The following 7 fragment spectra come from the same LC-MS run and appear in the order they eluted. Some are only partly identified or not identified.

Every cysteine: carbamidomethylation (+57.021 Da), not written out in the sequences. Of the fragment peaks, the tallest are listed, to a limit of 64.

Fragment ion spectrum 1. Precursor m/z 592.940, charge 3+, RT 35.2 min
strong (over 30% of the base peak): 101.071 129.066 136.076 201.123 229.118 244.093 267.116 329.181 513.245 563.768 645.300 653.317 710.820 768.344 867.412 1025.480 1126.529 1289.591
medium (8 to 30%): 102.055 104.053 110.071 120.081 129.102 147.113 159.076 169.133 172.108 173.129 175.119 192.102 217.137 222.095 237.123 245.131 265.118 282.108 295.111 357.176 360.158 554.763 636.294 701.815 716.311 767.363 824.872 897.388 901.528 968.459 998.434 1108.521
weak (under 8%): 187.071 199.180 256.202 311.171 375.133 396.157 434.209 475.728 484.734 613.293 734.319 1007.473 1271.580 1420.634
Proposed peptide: GADIMYTGTVDCW(+3.99)RK (confidence 90%)
Labelled peaks: 244.09 -> b(3), 1126.53 -> y(9), 1025.48 -> y(8), 201.12 -> int. TV, 645.30 -> y(10)^2, 129.07 -> b(2), 563.77 -> y(9)^2, 267.12 -> int. MY-CO, 710.82 -> y(11)^2, 101.07 -> a(2), 768.34 -> y(5), 653.32 -> y(4), 136.08 -> imm. Y, 867.41 -> y(6), 229.12 -> int. DI, 329.18 -> a(4), 513.25 -> y(8)^2, 1289.59 -> y(10), 129.10 -> y(1)-H2O, 636.29 -> y(4)-NH3, 968.46 -> y(7), 554.76 -> y(9)-H2O^2, 295.11 -> int. MY, 104.05 -> imm. M, 360.16 -> int. DIM, 237.12 -> int. YT-CO, 701.82 -> y(11)-H2O^2, 217.14 -> int. IM-CO, 265.12 -> int. YT, 147.11 -> y(1), 357.18 -> b(4), 824.87 -> y(13)^2, 173.13 -> int. TV-CO, 767.36 -> y(12)^2, 1108.52 -> y(9)-H2O, 159.08 -> int. TG, 245.13 -> int. IM, 396.16 -> int. MYT, 484.73 -> y(7)^2, 734.32 -> b(7)-H2O, 375.13 -> int. VDC, 434.21 -> y(6)^2, 1271.58 -> y(10)-H2O, 1007.47 -> y(8)-H2O, 187.07 -> int. AD, 1420.63 -> y(11), 475.73 -> y(7)-H2O^2

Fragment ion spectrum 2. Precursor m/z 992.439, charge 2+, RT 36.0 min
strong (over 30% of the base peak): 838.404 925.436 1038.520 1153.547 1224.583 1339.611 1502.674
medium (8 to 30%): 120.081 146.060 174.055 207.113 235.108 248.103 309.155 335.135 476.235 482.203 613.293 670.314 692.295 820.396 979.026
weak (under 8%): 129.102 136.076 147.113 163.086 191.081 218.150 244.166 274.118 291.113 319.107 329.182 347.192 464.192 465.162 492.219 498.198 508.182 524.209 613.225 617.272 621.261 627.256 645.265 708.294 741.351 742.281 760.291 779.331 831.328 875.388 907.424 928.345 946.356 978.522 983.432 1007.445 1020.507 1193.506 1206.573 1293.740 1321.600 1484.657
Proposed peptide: FSGW(+3.99)YDADLSPAGHEEAK (confidence 90%)
Labelled peaks: 838.40 -> y(8), 925.44 -> y(9), 1339.61 -> y(13), 1224.58 -> y(12), 1038.52 -> y(10), 1502.67 -> y(14), 1153.55 -> y(11), 235.11 -> b(2), 670.31 -> y(6), 335.14 -> int. SGW(+3.99), 482.20 -> b(4), 248.10 -> int. GW(+3.99), 120.08 -> imm. F, 613.29 -> y(5), 207.11 -> a(2), 476.24 -> y(4), 820.40 -> y(8)-H2O, 274.12 -> b(3)-H2O, 218.15 -> y(2), 621.26 -> int. PAGHEE, 741.35 -> y(7), 907.42 -> y(9)-H2O, 492.22 -> int. PAGHE, 1321.60 -> y(13)-H2O, 617.27 -> a(5), 983.43 -> p-H2O^2, 147.11 -> y(1), 136.08 -> imm. Y, 760.29 -> b(6), 329.18 -> y(3)-H2O, 645.27 -> b(5), 347.19 -> y(3), 946.36 -> b(8), 875.39 -> y(16)^2, 129.10 -> y(1)-H2O, 464.19 -> b(4)-H2O, 928.35 -> b(8)-H2O, 1206.57 -> y(12)-H2O, 498.20 -> int. SGW(+3.99)Y, 1484.66 -> y(14)-H2O, 831.33 -> b(7), 627.26 -> b(5)-H2O, 1020.51 -> y(10)-H2O, 742.28 -> b(6)-H2O, 465.16 -> int. YDAD

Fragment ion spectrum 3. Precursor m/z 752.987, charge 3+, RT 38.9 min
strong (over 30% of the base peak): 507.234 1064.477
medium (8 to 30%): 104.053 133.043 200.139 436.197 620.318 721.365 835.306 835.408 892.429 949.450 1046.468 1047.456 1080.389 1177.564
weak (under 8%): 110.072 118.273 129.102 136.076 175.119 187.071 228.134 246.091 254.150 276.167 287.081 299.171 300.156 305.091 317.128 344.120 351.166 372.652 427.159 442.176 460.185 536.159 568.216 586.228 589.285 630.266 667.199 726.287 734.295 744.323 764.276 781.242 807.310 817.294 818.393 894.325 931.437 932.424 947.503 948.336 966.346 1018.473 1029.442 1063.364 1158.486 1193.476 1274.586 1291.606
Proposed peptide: EGICGSCAMNIN(+0.98)GGNTLACTR (confidence 40%) / something else (confidence 60%)
Labelled peaks: 1064.48 -> y(10), 507.23 -> y(4), 949.45 -> y(9), 620.32 -> y(5), 835.31 -> b(8), 1047.46 -> y(10)-NH3, 721.37 -> y(6), 892.43 -> y(8), 104.05 -> imm. M, 436.20 -> y(3), 1177.56 -> y(11), 133.04 -> imm. C(cam), 1046.47 -> y(10)-H2O, 1080.39 -> b(10), 835.41 -> y(7), 200.14 -> int. NI-CO, 966.35 -> b(9), 817.29 -> b(8)-H2O, 175.12 -> y(1), 187.07 -> b(2), 1291.61 -> y(12), 246.09 -> int. MN, 586.23 -> b(6)-H2O, 276.17 -> y(2), 300.16 -> b(3), 305.09 -> int. CGS, 932.42 -> y(9)-NH3, 589.29 -> y(11)^2, 764.28 -> b(7), 442.18 -> b(4)-H2O, 948.34 -> b(9)-H2O, 344.12 -> int. N(+0.98)GGN, 807.31 -> a(8), 1274.59 -> y(12)-NH3, 931.44 -> y(9)-H2O, 1063.36 -> b(10)-NH3, 460.19 -> b(4), 228.13 -> int. NI, 1193.48 -> b(11), 317.13 -> int. AMN, 287.08 -> int. CGS-H2O

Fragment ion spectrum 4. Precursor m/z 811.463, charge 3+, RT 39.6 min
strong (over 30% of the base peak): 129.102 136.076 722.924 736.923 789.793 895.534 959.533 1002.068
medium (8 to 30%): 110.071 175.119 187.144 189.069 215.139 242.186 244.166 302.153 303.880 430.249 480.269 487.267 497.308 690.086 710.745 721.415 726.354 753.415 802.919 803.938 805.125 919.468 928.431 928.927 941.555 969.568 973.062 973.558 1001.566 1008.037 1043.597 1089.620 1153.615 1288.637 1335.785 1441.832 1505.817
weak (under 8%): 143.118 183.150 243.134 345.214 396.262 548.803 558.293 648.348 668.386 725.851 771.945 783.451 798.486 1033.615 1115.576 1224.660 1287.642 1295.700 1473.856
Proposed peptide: MGLKGPLKTPIAAGHPSM(+15.99)NLLLR isolated at M+1 (confidence 95%)
Labelled peaks: 959.53 -> y(8), 789.79 -> p-CH4SO^3, 895.53 -> y(8)-CH4SO, 1002.07 -> y(19)^2 iso1, 736.92 -> b(15)^2, 110.07 -> imm. H, 1001.57 -> y(19)^2, 1335.79 -> b(14), 969.57 -> y(19)-CH4SO^2, 175.12 -> y(1), 480.27 -> y(8)^2, 973.56 -> y(18)^2 iso1, 710.75 -> y(20)^3, 753.42 -> y(14)^2, 487.27 -> b(5), 1505.82 -> y(14), 803.94 -> y(15)^2, 1441.83 -> y(14)-CH4SO, 721.42 -> y(14)-CH4SO^2, 302.15 -> b(3), 430.25 -> b(4), 1153.62 -> y(10), 973.06 -> y(18)^2, 189.07 -> b(2), 805.13 -> p-H2O^3, 1089.62 -> y(10)-CH4SO, 668.39 -> b(14)^2, 1224.66 -> y(11), 548.80 -> y(9)^2, 771.95 -> y(15)-CH4SO^2, 798.49 -> y(7)-CH4SO, 1295.70 -> y(12), 396.26 -> int. LKGP, 648.35 -> y(12)^2

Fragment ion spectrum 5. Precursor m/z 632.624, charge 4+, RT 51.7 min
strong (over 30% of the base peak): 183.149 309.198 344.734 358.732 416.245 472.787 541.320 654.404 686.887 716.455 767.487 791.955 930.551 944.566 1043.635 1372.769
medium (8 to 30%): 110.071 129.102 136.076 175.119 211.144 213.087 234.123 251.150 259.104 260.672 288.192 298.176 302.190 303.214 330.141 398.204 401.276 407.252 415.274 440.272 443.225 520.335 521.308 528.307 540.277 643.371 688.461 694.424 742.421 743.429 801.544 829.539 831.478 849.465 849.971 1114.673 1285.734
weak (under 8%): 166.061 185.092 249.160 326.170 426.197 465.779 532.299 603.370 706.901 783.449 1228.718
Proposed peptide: IHRLPVIDPISGNALYILTHKR isolated at M+1 (confidence 99%)
Labelled peaks: 944.57 -> b(8), 930.55 -> y(7), 686.89 -> y(12)^2, 716.46 -> b(6), 472.79 -> b(8)^2, 654.40 -> y(5), 791.96 -> y(14)^2, 767.49 -> y(6), 183.15 -> int. LP-CO, 358.73 -> b(6)^2, 541.32 -> y(4), 1372.77 -> y(12), 309.20 -> b(5)^2, 1043.64 -> y(8), 829.54 -> b(7), 136.08 -> imm. Y, 743.43 -> y(13)^2, 520.34 -> b(4), 742.42 -> b(14)^2, 175.12 -> y(1), 688.46 -> a(6), 440.27 -> y(3), 521.31 -> b(9)^2, 330.14 -> int. SGNA, 1114.67 -> y(9), 528.31 -> y(14)^3, 801.54 -> a(7), 407.25 -> b(3), 211.14 -> int. LP, 251.15 -> b(2), 849.97 -> y(15)^2 iso1, 643.37 -> y(11)^2, 415.27 -> b(7)^2, 1285.73 -> y(11), 540.28 -> int. PISGNA, 303.21 -> y(2), 110.07 -> imm. H, 213.09 -> int. DP, 849.47 -> y(15)^2, 259.10 -> int. SGN, 298.18 -> int. PIS, 260.67 -> b(4)^2, 326.17 -> int. IDP, 783.45 -> y(14)-NH3^2, 465.78 -> y(7)^2, 185.09 -> int. DP-CO, 1228.72 -> y(10), 706.90 -> b(13)^2

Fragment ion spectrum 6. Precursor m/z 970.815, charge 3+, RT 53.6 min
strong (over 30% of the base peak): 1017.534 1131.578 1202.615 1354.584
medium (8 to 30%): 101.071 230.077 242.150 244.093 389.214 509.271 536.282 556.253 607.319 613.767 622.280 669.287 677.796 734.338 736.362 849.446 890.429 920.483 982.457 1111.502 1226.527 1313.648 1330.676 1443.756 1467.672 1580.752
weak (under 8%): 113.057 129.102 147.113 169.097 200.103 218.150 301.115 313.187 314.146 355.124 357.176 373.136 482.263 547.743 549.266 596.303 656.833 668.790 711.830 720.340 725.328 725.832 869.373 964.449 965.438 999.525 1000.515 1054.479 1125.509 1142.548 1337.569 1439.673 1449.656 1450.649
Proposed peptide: DNAN(-17.03)ANKGTLEDQIIQANPALEAFGNAK (confidence 35%) / DNANAN(-17.03)KGTLEDQIIQANPALEAFGNAK (confidence 35%) / something else (confidence 30%)
The peaks do not settle the modification site.
Labelled peaks under the best match: 1017.53 -> y(10), 1131.58 -> y(11), 1202.62 -> y(12), 1354.58 -> b(13), 677.80 -> b(13)^2, 1330.68 -> y(13), 607.32 -> y(6), 736.36 -> y(7), 1443.76 -> y(14), 849.45 -> y(8), 734.34 -> b(14)^2, 536.28 -> y(5), 1226.53 -> b(12), 613.77 -> b(12)^2, 1467.67 -> b(14), 509.27 -> y(10)^2, 1313.65 -> y(13)-NH3, 389.21 -> y(4), 244.09 -> int. DQ, 982.46 -> b(10), 230.08 -> b(2), 1111.50 -> b(11), 242.15 -> int. QI, 669.29 -> b(13)-NH3^2, 890.43 -> b(17)^2, 920.48 -> y(9), 1580.75 -> b(15), 556.25 -> b(11)^2, 101.07 -> imm. Q, 869.37 -> b(9), 200.10 -> int. QA, 314.15 -> int. QAN, 129.10 -> y(1)-H2O, 668.79 -> b(13)-H2O^2, 373.14 -> int. EDQ, 1337.57 -> b(13)-NH3, 1000.52 -> y(10)-NH3, 1450.65 -> b(14)-NH3, 355.12 -> int. EDQ-H2O, 725.83 -> b(14)-NH3^2, 301.12 -> b(3), 169.10 -> int. PA, 547.74 -> b(11)-NH3^2, 218.15 -> y(2), 965.44 -> b(10)-NH3, 656.83 -> y(13)-H2O^2, 313.19 -> int. IQA, 999.53 -> y(10)-H2O, 725.33 -> b(14)-H2O^2, 1449.66 -> b(14)-H2O, 482.26 -> int. PALEA, 357.18 -> int. DQI, 964.45 -> b(10)-H2O, 147.11 -> y(1), 1439.67 -> a(14)

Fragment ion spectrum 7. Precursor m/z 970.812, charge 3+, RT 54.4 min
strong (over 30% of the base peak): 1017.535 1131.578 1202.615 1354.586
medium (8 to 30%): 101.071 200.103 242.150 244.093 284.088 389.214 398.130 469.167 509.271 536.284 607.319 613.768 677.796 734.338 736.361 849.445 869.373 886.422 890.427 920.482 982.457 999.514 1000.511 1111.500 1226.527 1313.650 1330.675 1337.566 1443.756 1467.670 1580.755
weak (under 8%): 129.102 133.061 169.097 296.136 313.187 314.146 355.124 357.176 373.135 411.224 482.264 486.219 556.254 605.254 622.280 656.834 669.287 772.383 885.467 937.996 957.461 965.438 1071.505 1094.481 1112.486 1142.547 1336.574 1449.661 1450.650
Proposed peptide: DN(-17.03)ANANKGTLEDQIIQANPALEAFGNAK (confidence 65%) / DNAN(-17.03)ANKGTLEDQIIQANPALEAFGNAK (confidence 5%) / something else (confidence 30%)
The peaks do not settle the modification site.
Labelled peaks under the best match: 1017.54 -> y(10), 1131.58 -> y(11), 1354.59 -> b(13), 1202.62 -> y(12), 607.32 -> y(6), 1330.68 -> y(13), 736.36 -> y(7), 849.45 -> y(8), 734.34 -> b(14)^2, 1467.67 -> b(14), 536.28 -> y(5), 398.13 -> b(4), 469.17 -> b(5), 1443.76 -> y(14), 242.15 -> int. QI, 389.21 -> y(4), 1111.50 -> b(11), 982.46 -> b(10), 1226.53 -> b(12), 244.09 -> int. DQ, 869.37 -> b(9), 509.27 -> y(10)^2, 1313.65 -> y(13)-NH3, 284.09 -> b(3), 890.43 -> b(17)^2, 613.77 -> b(12)^2, 920.48 -> y(9), 101.07 -> imm. Q, 1337.57 -> b(13)-NH3, 677.80 -> b(13)^2, 1000.51 -> y(10)-NH3, 200.10 -> int. QA, 1580.76 -> b(15), 314.15 -> int. QAN, 373.14 -> int. EDQ, 1450.65 -> b(14)-NH3, 169.10 -> int. PA, 556.25 -> b(11)^2, 411.22 -> int. PALE, 965.44 -> b(10)-NH3, 313.19 -> int. IQA, 669.29 -> b(13)-NH3^2, 355.12 -> int. EDQ-H2O, 605.25 -> b(12)-NH3^2, 486.22 -> int. LEDQ, 1336.57 -> b(13)-H2O, 482.26 -> int. PALEA, 357.18 -> int. DQI, 1094.48 -> b(11)-NH3, 656.83 -> y(13)-H2O^2, 1449.66 -> b(14)-H2O, 129.10 -> y(1)-H2O

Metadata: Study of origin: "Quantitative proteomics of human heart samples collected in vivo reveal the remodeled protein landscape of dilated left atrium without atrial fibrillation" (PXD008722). organism=Homo sapiens. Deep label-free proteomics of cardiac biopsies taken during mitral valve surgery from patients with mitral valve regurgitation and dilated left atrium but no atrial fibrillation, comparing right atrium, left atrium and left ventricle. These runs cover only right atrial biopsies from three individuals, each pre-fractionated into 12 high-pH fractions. Experimental condition: material: right atrium biopsy; clinical group: mitral valve regurgitation; fraction: 7. The proteins underwent trypsin digestion. For these measurements the instrument was Q Exactive and fragmentation was done by HCD.